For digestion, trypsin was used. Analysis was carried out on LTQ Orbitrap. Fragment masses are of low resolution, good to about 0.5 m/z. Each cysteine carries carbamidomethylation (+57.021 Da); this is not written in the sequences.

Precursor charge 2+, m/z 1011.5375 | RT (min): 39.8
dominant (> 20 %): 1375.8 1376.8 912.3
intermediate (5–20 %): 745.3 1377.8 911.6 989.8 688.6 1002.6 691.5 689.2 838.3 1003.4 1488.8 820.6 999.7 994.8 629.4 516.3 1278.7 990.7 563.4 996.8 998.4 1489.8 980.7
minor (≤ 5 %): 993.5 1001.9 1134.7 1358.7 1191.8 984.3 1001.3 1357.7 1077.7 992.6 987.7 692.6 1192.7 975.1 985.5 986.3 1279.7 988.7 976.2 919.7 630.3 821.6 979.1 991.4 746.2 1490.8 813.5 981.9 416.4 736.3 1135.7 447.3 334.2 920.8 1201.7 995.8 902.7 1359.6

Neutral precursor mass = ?
The neutral mass is 2021.060 Da, from (m/z − 1.00728) × 2.

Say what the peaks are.
416.4 y3 +QLR, 563.4 y4 +F, 691.5 y5 +K, 820.6 y6 +E, 919.7 y7 +V, 1077.7 y9 +GT, 1134.7 y10 +G, 1191.8 y11 +G, 1278.7 y12 +S, 1375.8 y13 +P, 688.6 y13++, 1488.8 y14 +L, 745.3 y14++, 838.3 y16++ +GE, 911.6 y17++ +F, 1357.7 y13-H2O, 1358.7 y13-NH3, 516.3 b5-H2O, 629.4 b6-H2O, 813.5 b8-H2O, 692.6 y5 isotope, 821.6 y6 isotope, 920.8 y7 isotope, 1135.7 y10 isotope, 1192.7 y11 isotope, 1279.7 y12 isotope, 1359.6 y13-NH3 isotope, 1376.8 y13 isotope, 1489.8 y14 isotope

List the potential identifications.
TVFGELPSGGGTVEKFQLR (confident, 99%)

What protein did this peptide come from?
Galactose mutarotase (Galm, Q8K157), residues 7 to 25.

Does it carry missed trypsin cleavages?
The sequence shows 1: after K15.

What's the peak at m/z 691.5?
That peak, m/z 691.5, is y5: the last 5 residues (KFQLR), charge 1+.

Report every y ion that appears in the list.
y3, y4, y5, y6, y7, y9, y10, y11, y12, y13, y14, y16 and y17.